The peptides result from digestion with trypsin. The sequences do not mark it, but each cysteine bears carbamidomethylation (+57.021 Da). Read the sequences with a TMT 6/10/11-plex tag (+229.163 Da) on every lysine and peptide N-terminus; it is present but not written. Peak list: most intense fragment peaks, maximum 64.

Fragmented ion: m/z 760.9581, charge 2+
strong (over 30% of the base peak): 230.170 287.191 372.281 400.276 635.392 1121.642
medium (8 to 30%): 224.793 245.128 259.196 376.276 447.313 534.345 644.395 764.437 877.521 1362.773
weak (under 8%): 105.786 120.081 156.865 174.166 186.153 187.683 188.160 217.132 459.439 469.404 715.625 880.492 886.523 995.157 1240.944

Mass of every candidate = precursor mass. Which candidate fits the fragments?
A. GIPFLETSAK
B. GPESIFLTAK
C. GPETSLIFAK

GIPFLETSAK (A). b and y ion matches: 11 for A, 3 for B and 3 for C.

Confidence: strong, 95%
Competing matches: GIPFIETSAK, very weak, 5%
Fragment assignments (first sequence):
- b1, 287.191
- a2, 372.281
- b2, 400.276
- intact tag, 230.170
- y8, 1121.642
- y4, 635.392
- y5, 764.437
- y3, 534.345
- y1, 376.276
- b4, 644.395
- y6, 877.521
- a1, 259.196
- int PF, 245.128
- y2, 447.313
- b6, 886.523
- int PF-CO, 217.132
- imm. F, 120.081